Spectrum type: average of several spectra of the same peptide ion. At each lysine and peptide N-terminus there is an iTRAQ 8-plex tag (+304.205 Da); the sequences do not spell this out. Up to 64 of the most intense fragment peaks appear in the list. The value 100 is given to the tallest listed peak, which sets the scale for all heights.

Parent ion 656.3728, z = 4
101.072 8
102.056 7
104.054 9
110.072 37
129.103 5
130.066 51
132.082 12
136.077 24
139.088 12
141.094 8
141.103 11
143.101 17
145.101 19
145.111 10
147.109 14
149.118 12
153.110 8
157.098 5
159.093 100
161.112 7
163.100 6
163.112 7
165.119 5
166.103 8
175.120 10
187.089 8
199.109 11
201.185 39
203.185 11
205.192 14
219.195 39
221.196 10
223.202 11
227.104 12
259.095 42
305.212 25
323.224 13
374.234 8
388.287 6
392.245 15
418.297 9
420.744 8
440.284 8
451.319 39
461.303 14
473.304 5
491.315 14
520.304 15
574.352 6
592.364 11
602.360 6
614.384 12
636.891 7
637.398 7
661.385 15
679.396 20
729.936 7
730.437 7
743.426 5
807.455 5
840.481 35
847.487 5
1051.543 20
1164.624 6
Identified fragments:
m/z 102.056: Imm-E
m/z 136.077: Imm-Y
m/z 159.093: Imm-W
m/z 305.212: intact tag
m/z 392.245: b1
m/z 420.744: y4++
m/z 451.319: y1
m/z 473.304: b2-H2O
m/z 491.315: b2
m/z 574.352: b3-H2O
m/z 592.364: b3
m/z 614.384: y2
m/z 636.891: y5++
m/z 637.398: y5++ M+1
m/z 661.385: b4-H2O
m/z 679.396: b4
m/z 729.936: y6++
m/z 730.437: y6++ M+1
m/z 743.426: y3
m/z 840.481: y4
m/z 1051.543: b7
m/z 1164.624: b8
First choice: SVTSWADLWKPEYK
Match confidence: confident, 99%
Alternatives: n/a
PTMs: only the fixed ones; Molecular formula: C102[13C]21H188N27[15N]3O32; Explained intensity: 41%; Source protein: Spermidine/putrescine-binding periplasmic protein (potD, P0AFK9); Order not fixed by the main ion series: W5-D7

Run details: Species sampled: Escherichia coli. Spectra were acquired by HCD fragmentation.